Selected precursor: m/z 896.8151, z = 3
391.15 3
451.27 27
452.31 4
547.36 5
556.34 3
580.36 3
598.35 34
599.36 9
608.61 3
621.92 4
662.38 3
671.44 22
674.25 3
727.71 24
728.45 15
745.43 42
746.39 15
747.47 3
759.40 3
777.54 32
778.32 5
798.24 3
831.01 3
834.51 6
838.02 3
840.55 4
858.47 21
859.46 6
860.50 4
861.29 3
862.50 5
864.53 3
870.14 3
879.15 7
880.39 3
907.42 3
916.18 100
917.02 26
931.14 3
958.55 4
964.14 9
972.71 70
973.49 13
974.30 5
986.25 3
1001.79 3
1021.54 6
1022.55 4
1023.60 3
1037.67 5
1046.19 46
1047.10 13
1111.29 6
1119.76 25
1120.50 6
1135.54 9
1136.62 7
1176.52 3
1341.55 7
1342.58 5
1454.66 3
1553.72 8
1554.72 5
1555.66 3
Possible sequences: {"[TMTpro]-DLDSQTM[Oxidation]MVLVNYIFFK[TMTpro]": "fairly confident", "[TMTpro]-DLDSQTMM[Oxidation]VLVNYIFFK[TMTpro]": "doubtful"}
Too few site-determining ions to place the modification firmly.
Formula: C111[13C]14H196N22[15N]4O34S2
Mass error: +1.3 ppm
Matched intensity: 75%
Bonds covered: 9 of 16
From protein: Alpha-1-antichymotrypsin (SERPINA3, P01011)
Organism: Homo sapiens
Stretches of unproven order: D1-M8
Fragment matches for the leading candidate:
451.27	y1+
452.31	y1+ isotope
580.36	y2-H2O+
598.35	y2+
599.36	y2+ isotope
621.92	b8++
662.38	b9-H2O++
671.44	b9++
674.25	y8++
727.71	b10++
745.43	y3+
746.39	y3+ isotope
777.54	b11++
834.51	b12++
840.55	y4-H2O+
858.47	y4+
859.46	y4+ isotope
916.18	b13++
972.71	b14++
1021.54	y5+
1022.55	y5+ isotope
1046.19	b15++
1119.76	b16++
1135.54	y6+
1136.62	y6+ isotope
1341.55	b9+
1342.58	b9+ isotope
1454.66	b10+
1553.72	b11+
1554.72	b11+ isotope

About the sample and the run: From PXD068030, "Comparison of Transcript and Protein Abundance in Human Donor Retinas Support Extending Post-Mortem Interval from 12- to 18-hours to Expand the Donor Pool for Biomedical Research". Sample organism: Homo sapiens. Recorded for this sample: material: retina (macular punch inferior to fovea); mixed in multiplex: post-mortem interval 12 h and 18 h, 7 donors; fraction: high pH fraction 34% acetonitrile. Enzymatic digestion was performed using trypsin. How were the spectra acquired? On Orbitrap Eclipse, using CID. MS2 resolution: low (0.5 m/z tolerance).